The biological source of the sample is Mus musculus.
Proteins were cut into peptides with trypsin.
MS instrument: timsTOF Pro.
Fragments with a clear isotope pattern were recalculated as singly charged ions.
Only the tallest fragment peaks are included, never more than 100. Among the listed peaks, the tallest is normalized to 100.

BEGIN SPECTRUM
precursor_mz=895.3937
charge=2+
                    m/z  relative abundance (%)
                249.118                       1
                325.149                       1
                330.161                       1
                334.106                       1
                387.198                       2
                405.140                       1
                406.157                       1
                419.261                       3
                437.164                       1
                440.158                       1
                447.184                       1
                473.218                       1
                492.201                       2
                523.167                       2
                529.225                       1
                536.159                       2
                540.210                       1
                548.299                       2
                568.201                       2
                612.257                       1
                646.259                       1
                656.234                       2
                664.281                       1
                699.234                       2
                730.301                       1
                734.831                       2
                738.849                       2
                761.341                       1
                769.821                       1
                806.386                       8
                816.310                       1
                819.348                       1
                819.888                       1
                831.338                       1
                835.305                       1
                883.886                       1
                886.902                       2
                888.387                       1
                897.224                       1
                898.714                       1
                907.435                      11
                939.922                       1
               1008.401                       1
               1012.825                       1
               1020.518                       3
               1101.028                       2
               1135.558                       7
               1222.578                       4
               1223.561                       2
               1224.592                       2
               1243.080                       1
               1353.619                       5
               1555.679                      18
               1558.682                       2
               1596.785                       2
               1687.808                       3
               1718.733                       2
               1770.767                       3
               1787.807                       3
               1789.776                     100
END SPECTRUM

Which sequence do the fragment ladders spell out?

A precursor at m/z 895.3937 with charge 2+ means a neutral mass of 1788.773 Da.

The y series goes from the C-terminus, and its starting value is water plus a proton (19.018):
y? 419.261: +400.243 = a gap, left open
y? 548.299: +129.038 = E
y? 806.386: +258.087 = maybe E + E
y? 907.435: +101.049 = T
y? 1020.518: +113.083 = L/I
y? 1135.558: +115.040 = D
y? 1222.578: +87.020 = S
y? 1353.619: +131.041 = M
y? 1555.679: +202.060 = a gap (could be A + M, or D + S, in either order)
y? 1718.733: +163.054 = Y
What remains between the final y ion and the whole peptide (MH+)? 71.05 = A

b series read N-terminus first; origin at a proton (1.007):
b? 437.164: +436.157 = a gap, left open
b? 568.201: +131.037 = M

Combined: AY(202.060 Da)MSDLT(258.087 Da)E(400.243 Da). These steps give only the mass of each gap. L stands for leucine or isoleucine, which have the same mass.

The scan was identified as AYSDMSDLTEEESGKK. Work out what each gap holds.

- SD: calculated 202.059, observed 202.060
- EE: calculated 258.085, observed 258.087
- SGKK: calculated 400.243, observed 400.243
Its calculated mass is 1788.772 Da, and the precursor gives 1788.773.

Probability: 0.99
Peak assignments:
1789.776 precursor
1555.679 y14
907.435 y8
806.386 y7
1135.558 y10
1353.619 y12
1222.578 y11
419.261 y4
1020.518 y9
548.299 y5
568.201 b5
1718.733 y15
734.831 y13++
334.106 SDM internal
437.164 b4
540.210 a5
769.821 y14-NH3++